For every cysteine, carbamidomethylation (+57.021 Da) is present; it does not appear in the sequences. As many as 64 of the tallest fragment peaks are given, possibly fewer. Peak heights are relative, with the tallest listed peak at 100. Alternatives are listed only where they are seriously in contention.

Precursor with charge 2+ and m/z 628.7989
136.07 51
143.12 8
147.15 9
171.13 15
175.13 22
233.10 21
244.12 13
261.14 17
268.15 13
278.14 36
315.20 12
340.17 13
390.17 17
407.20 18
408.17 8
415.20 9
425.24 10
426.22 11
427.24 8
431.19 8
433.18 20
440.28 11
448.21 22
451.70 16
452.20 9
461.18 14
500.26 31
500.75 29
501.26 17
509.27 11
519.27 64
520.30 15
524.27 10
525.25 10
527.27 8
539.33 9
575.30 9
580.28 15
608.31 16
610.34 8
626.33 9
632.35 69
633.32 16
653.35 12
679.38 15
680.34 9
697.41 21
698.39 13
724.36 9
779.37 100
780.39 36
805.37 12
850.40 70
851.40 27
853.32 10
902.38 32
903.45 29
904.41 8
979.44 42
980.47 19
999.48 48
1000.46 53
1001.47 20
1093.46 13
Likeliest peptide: YNEAFLAASDR (confidence 99%)
Elemental formula: C55H81N15O19
Calculated mass: 1255.5833 Da
Cleavages seen: 8 of 10
Taxon: Trichodesmium erythraeum
Observed mass: 1255.583 Da
Order taken from the database: A8-D10
Interpreted peaks: y(1) = 175.13, b(2)-NH3 = 261.14, b(2) = 278.14, b(3)-NH3 = 390.17, b(3) = 407.20, y(4)-NH3 = 431.19, y(4) = 448.21, b(4)-NH3 = 461.18, y(5) = 519.27, y(5) iso1 = 520.30, b(5)-NH3 = 608.31, y(6) = 632.35, y(6) iso1 = 633.32, y(7) = 779.37, y(7) iso1 = 780.39, y(8) = 850.40, y(8) iso1 = 851.40, y(9) = 979.44, y(9) iso1 = 980.47, y(10) = 1093.46

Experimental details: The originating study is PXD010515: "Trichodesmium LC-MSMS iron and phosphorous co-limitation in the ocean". Species sampled: Trichodesmium erythraeum IMS101. Sample conditions: strain: IMS101. For digestion, trypsin was used. Note that the instrument was Orbitrap Fusion. Low-resolution MS/MS; allow 0.5 m/z on fragment masses.